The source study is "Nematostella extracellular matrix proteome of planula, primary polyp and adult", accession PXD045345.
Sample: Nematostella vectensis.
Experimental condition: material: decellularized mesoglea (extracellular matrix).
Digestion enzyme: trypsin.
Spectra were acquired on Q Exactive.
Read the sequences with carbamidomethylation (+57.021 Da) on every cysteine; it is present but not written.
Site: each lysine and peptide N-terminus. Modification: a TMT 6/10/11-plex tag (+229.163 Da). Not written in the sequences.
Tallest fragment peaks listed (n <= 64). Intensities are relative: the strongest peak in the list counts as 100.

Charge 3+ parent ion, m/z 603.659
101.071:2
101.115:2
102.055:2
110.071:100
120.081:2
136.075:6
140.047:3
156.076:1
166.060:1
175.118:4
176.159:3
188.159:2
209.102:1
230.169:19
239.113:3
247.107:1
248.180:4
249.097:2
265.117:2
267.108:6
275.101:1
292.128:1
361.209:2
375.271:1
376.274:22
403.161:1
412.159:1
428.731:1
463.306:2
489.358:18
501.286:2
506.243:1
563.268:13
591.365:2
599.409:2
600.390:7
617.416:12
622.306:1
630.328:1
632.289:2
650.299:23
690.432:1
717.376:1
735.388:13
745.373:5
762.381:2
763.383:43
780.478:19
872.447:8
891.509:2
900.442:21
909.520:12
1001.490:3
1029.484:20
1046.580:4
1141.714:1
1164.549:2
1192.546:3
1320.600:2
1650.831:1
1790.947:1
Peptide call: MSDSLHEYQLK [0.99]
PTMs: only the fixed ones
Share of listed intensity explained: 90%
Protein's organism: Nematostella vectensis
Assigned peaks: imm(H) = 110.071, b5 = 763.383, b4 = 650.299, y1 = 376.274, b6 = 900.442, b7 = 1029.484, tag ion = 230.169, y4 = 780.478, y2 = 489.358, b3 = 563.268, a5 = 735.388, y5 = 909.520, y3 = 617.416, a6 = 872.447, y3-NH3 = 600.390, imm(Y) = 136.075, HE internal = 267.108, b5-H2O = 745.373, y6 = 1046.580, HE-CO internal = 239.113, a7 = 1001.490, b8 = 1192.546, b4-H2O = 632.289, y5-H2O = 891.509, HE-H2O internal = 249.097, b1 = 361.209, b9 = 1320.600, a8 = 1164.549, imm(Q) = 101.071, imm(E) = 102.055, y3-H2O = 599.409, a4 = 622.306, YQ internal = 292.128, b7-H2O(2+) = 506.243